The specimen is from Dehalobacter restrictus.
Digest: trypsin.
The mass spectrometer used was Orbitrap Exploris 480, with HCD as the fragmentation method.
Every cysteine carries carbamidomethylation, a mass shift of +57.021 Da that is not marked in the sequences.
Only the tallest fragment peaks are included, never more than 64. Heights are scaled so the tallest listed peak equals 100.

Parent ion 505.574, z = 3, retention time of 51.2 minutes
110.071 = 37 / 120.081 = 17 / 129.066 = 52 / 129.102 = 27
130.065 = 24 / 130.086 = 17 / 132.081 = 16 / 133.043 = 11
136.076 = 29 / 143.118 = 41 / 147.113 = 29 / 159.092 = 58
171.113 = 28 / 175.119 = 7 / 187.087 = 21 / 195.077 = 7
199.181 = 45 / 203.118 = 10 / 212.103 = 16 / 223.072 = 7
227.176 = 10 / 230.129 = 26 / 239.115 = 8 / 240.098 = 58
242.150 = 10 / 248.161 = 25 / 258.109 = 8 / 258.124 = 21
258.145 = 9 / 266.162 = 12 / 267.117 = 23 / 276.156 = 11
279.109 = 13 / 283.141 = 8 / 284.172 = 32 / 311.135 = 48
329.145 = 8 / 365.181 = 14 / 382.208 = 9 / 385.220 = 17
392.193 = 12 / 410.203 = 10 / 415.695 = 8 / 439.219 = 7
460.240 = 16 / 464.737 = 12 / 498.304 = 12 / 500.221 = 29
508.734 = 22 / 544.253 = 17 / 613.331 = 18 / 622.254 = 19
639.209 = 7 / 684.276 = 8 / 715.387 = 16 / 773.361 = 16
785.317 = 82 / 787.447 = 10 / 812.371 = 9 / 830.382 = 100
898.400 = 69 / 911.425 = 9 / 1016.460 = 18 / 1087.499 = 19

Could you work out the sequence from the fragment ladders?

Precursor m/z 505.574, charge 3+, neutral mass 1513.700 Da.

The y ladder begins at 19.018 (water plus a proton) and is read from the C-terminus:
y1 147.113: +128.095 = K
y2 284.172: +137.059 = H
y3 385.220: +101.048 = T
y4 498.304: +113.084 = L/I
y5 613.331: +115.027 = D
y6 773.361: +160.030 = C(+57.02)
y7 830.382: +57.021 = G
y8 1016.460: +186.078 = W
y9 1087.499: +71.039 = A
How far from the last y ion to MH+? 427.21 = a gap that this step does not resolve

Take a proton (1.007) as the start and read the b series from the N-terminus:
b2 258.109: +257.102 = a gap (could be A + W, or C(+57.02) + P, or E + Q, in either order)
b3 329.145: +71.036 = A

Across the two ladders, b 329.145 to the complement of y 1087.499: 99.07 = V

Reading, N- to C-terminus: [gap 257.102]AVAWGCDLTHK (unresolved stretches are given as masses). Leu and Ile weigh the same, so both are written L.

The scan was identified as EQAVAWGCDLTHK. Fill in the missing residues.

EQ accounts for the 257.102 gap (calc. 257.101).
Total: 1513.698 Da calculated, 1513.700 Da from the precursor.

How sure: confident
Annotated peaks:
- 110.071: imm(H)
- 129.102: y1-H2O
- 130.086: y1-NH3
- 133.043: imm(C(cam))
- 143.118: int. AV-CO
- 147.113: y1
- 159.092: imm(W)
- 171.113: int. AV
- 230.129: int. AW-CO
- 239.115: int. TH
- 240.098: b2-H2O
- 242.150: int. AVA
- 258.109: b2
- 258.124: int. AW
- 266.162: y2-H2O
- 284.172: y2
- 311.135: b3-H2O
- 329.145: b3
- 385.220: y3
- 410.203: b4-H2O
- 415.695: y7++
- 498.304: y4
- 500.221: y8-NH3++
- 508.734: y8++
- 544.253: y9++
- 613.331: y5
- 773.361: y6
- 812.371: y7-H2O
- 830.382: y7
- 1016.460: y8
- 1087.499: y9